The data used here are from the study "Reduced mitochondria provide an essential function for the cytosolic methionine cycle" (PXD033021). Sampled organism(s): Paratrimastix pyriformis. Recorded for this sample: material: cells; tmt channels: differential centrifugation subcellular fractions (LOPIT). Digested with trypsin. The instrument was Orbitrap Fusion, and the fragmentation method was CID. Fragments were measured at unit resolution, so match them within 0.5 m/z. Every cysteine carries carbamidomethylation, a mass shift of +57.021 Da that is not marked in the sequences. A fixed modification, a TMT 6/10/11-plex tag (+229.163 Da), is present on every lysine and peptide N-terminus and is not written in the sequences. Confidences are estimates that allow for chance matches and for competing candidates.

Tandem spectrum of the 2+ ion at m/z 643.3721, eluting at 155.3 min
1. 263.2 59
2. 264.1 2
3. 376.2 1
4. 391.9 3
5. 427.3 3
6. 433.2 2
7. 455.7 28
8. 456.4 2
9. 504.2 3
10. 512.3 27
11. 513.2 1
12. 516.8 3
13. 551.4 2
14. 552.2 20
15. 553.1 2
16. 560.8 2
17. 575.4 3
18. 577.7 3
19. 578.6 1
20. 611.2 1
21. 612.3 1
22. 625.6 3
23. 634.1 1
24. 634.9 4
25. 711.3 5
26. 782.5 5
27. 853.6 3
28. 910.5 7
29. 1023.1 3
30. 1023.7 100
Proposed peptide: VDPAVAAGLPF (prob. 0.99)
PTMs: only the fixed ones
Calculated monoisotopic mass: 1284.7281 Da
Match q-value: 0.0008
Species: Paratrimastix pyriformis
Measured neutral mass: 1284.730 Da
Stretches of unproven order: V1-V5, P10-F11
Peak labels: 1023.7 = b9, 263.2 = y2, 910.5 = b8, 711.3 = b5, 782.5 = b6, 575.4 = y6, 853.6 = b7, 504.2 = y5, 433.2 = y4, 376.2 = y3